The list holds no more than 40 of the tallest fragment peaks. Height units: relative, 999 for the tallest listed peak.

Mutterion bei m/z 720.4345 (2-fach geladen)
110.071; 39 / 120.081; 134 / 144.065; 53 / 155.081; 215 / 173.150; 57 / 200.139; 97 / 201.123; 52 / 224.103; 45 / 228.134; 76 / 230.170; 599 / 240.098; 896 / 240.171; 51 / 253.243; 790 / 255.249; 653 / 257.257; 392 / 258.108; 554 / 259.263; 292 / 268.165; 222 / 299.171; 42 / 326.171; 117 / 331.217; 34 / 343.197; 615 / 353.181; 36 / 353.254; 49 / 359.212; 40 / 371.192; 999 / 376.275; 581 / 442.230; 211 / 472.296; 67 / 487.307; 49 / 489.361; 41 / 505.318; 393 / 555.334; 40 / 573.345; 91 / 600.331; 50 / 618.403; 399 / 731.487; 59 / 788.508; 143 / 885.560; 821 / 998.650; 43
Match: [+42.0106]-TNIALPGILEK[+229.1629]
How sure: very strong, 99%
PTMs: acetylation on the N-terminus and a TMT 6/10/11-plex tag on K11 | Formula: C63[13C]4H115N14[15N]O19 | Calculated monoisotopic mass: 1438.8598 Da | Mass error: -3.7 ppm | Bonds covered: 10 of 10 | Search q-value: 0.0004 | Source protein: Cullin-associated NEDD8-dissociated protein 1 (KIW84_040019, A0A9D4X8W1) | Species: Pisum sativum | Order not shown by the fragments: none
Peaks accounted for:
- b3+, 371.192
- b2-H2O+, 240.098
- y6+, 885.560
- a3+, 343.197
- cleaved tag, 230.170
- y1+, 376.275
- b2+, 258.108
- y3+, 618.403
- y2+, 505.318
- internal LPG, 268.165
- internal PG, 155.081
- b4+, 442.230
- y5+, 788.508
- internal NI-CO, 200.139
- internal NI, 228.134
- y4+, 731.487
- b1+, 144.065
- y2-H2O+, 487.307
- y7+, 998.650
- internal NIA, 299.171
- b3-H2O+, 353.181

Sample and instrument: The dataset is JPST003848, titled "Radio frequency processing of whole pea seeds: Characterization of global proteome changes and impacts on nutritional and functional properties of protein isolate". The biological material was derived from Lathyrus oleraceus subsp. oleraceus. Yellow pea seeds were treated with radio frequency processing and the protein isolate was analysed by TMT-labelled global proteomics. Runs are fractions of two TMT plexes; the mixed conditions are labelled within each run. The sample: material: seed protein isolate. Digestion enzyme: trypsin. Instrument: Q Exactive.